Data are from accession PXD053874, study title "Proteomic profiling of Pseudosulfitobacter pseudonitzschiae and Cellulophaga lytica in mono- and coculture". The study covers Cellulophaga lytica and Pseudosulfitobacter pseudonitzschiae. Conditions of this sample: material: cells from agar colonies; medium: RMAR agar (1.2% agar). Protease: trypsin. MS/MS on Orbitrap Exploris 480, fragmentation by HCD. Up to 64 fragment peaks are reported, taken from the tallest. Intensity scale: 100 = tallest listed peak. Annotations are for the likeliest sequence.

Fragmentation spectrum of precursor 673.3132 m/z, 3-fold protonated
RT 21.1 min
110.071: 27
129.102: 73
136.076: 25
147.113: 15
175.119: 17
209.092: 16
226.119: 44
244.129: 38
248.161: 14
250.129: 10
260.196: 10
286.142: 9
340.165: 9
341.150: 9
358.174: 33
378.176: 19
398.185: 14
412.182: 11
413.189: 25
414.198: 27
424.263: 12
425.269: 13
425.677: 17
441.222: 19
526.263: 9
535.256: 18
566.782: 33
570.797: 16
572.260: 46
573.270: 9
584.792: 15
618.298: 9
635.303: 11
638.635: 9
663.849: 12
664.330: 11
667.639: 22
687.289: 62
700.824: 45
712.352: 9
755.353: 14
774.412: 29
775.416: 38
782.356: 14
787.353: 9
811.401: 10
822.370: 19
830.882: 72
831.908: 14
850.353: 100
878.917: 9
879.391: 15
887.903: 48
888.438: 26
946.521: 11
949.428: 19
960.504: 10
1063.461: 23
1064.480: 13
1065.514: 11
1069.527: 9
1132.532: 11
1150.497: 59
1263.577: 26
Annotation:
110.071	imm H
136.076	imm Y
175.119	y1
226.119	b2-18
244.129	b2
340.165	b3-18
341.150	b3-17
358.174	b3
378.176	b6^2
398.185	PYH internal
425.677	y6^2
441.222	y3
535.256	b9^2
572.260	y4
584.792	b10^2
667.639	prec-17^3
687.289	y5
700.824	y11^2
755.353	b6
782.356	y12^2
822.370	y13-17^2
830.882	y13^2
850.353	y6
879.391	y14-17^2
887.903	y14^2
949.428	y7
1063.461	y8
1150.497	y9
1263.577	y10
ID: DKNPYHLSNVYDMHER
Probability: 0.99
Chemical formula: C87H128N26O28S
Theoretical neutral mass: 2016.9112 Da
Matched intensity: 61%
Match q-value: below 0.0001
Protein's organism: Cellulophaga lytica
Observed mass: 2016.918 Da